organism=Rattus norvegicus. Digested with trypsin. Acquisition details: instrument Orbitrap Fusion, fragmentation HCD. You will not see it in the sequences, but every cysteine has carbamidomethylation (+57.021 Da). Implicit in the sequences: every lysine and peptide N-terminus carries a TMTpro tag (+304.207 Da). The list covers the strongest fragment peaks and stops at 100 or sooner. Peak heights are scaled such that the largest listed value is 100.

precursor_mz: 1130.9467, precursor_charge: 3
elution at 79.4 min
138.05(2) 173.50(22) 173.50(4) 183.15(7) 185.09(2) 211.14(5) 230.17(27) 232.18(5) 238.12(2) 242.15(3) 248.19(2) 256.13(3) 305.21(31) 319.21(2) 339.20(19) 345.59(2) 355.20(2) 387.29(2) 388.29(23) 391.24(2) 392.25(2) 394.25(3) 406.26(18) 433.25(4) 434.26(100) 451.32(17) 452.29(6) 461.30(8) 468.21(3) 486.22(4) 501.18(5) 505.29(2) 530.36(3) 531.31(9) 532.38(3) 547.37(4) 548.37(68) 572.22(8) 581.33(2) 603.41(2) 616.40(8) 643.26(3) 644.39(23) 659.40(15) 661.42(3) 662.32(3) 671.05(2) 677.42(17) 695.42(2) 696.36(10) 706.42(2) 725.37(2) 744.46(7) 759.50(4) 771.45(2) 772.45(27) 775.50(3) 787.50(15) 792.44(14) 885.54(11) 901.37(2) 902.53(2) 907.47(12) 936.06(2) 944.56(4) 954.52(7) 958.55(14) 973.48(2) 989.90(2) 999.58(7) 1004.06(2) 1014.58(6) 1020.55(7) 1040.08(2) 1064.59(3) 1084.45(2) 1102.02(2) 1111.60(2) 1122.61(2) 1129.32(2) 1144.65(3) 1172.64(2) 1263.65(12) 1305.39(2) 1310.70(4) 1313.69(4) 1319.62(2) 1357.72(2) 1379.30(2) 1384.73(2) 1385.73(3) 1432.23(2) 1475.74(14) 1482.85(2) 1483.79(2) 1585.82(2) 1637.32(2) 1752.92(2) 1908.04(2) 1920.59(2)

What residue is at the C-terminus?
Lysine (K).

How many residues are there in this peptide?
Residue count: 22.

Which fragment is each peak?
mz,ion
183.15,int(PI-CO)
185.09,int(PS)
211.14,int(PI)
238.12,int(PSA-H2O)
242.15,int(IQ)
256.13,int(PSA)
305.21,tag ion
339.20,int(PIQ)
355.20,int(PSAV)
406.26,a1
434.26,b1
451.32,y1
452.29,int(PIQI)
486.22,int(QIED)
530.36,y2-H2O
531.31,b2
532.38,int(VK)
548.37,y2
581.33,int(PIQIE)
603.41,int(AVK)
616.40,a3
644.39,b3
659.40,y3-H2O
677.42,y3
696.36,int(PIQIED)
744.46,a4
772.45,b4
787.50,int(PSAVK)
792.44,y4
885.54,b5
907.47,y5
954.52,y11^2+
958.55,b12^2+
1004.06,y12^2+
1014.58,b6
1020.55,y6
1064.59,b14^2+
1111.60,b7-H2O
1122.61,y15-H2O^2+
1263.65,y8
1313.69,b9
1357.72,b19^2+
1384.73,b10
1385.73,b10 M+1
1475.74,y10
1483.79,b11
1908.04,y11

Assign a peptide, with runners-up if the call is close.
EPIQIEDPSAVKPDGWLDDEPK (prob. 0.99)

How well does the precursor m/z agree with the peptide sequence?
By calculation the m/z is 1130.9465, which means an error of +0.2 ppm.

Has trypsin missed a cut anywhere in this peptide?
Zero missed sites.

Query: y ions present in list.
y1, y2, y3, y4, y5, y6, y8, y10, y11 and y12.